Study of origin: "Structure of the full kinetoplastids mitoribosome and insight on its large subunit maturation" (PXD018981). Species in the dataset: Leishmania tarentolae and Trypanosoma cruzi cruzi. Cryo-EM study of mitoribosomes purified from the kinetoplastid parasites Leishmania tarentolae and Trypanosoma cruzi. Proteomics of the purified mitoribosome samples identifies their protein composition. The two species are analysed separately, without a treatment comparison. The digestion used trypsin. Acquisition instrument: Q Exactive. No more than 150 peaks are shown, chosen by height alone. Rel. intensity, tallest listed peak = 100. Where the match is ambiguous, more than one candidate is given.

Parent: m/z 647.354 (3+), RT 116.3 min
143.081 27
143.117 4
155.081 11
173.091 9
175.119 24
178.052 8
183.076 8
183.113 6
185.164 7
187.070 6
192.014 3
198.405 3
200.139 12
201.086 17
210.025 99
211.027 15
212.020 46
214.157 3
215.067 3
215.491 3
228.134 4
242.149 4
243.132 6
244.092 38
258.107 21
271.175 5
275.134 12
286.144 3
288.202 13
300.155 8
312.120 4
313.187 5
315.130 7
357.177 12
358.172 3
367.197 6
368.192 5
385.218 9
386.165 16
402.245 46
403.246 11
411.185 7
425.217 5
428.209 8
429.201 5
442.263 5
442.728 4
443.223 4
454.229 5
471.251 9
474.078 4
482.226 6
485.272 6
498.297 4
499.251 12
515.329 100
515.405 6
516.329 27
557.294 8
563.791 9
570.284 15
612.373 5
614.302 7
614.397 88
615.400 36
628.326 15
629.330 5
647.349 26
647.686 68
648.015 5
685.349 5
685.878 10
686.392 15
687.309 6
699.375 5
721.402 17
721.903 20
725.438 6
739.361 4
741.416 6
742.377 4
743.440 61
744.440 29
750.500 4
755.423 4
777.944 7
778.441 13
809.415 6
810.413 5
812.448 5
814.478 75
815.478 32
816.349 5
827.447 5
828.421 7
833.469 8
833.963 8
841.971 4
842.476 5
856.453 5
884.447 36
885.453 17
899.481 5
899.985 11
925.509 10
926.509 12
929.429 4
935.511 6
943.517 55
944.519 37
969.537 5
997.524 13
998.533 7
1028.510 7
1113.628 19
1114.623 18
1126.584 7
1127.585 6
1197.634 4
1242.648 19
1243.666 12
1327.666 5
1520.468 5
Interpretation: AADQLAKEGIEAEVINLR
Confidence: 99%
PTMs: none
Matched intensity: 70%
Cleavages seen: 16 of 17
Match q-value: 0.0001
Measured neutral mass: 1939.040 Da
Peak annotations: 175.12 (y1), 288.20 (y2), 402.25 (y3), 515.33 (y4), 614.40 (y5), 743.44 (y6), 814.48 (y7), 943.52 (y8), 1113.63 (y10), 1242.65 (y11), 685.88 (y12(2+)), 721.40 (y13(2+)), 777.94 (y14(2+)), 841.97 (y15(2+)), 899.48 (y16(2+)), 143.08 (b2), 258.11 (b3), 386.17 (b4), 499.25 (b5), 570.28 (b6), 884.45 (b9), 442.73 (b9(2+)), 997.52 (b10), 1126.58 (b11), 563.79 (b11(2+)), 271.18 (y2-17), 385.22 (y3-17), 498.30 (y4-17), 725.44 (y6-18), 925.51 (y8-18), 833.47 (y15-17(2+)), 482.23 (b5-17), 809.42 (b8-18), 358.17 (a4), 856.45 (a9), 969.54 (a10), 647.35 (parent(3+)), 173.09 (EA-28 internal), 183.08 (EA-18 internal), 187.07 (AD internal), 200.14 (AK internal), 201.09 (EA internal), 214.16 (QL-28 internal), 228.13 (IN internal), 242.15 (QL internal), 243.13 (IE internal), 244.09 (DQ internal), 300.16 (EGI internal), 313.19 (QLA internal), 315.13 (ADQ internal), 357.18 (DQL internal), 442.26 (LAKE internal), 403.25 (y3 M+1), 516.33 (y4 M+1), 615.40 (y5 M+1), 721.90 (y13(2+) M+1), 744.44 (y6 M+1), 778.44 (y14(2+) M+1), 810.41 (b8-18 M+1), 815.48 (y7 M+1), 833.96 (y15-17(2+) M+1), 842.48 (y15(2+) M+1), 885.45 (b9 M+1), 899.99 (y16(2+) M+1), 926.51 (y8-18 M+1), 944.52 (y8 M+1), 998.53 (b10 M+1), 1114.62 (y10 M+1), 1127.59 (b11 M+1)
Likely also present: GPIVLEFDSYR [z=2] - 155.08 (b2), 687.31 (y5), 816.35 (y6), 929.43 (y7), 1028.51 (y8)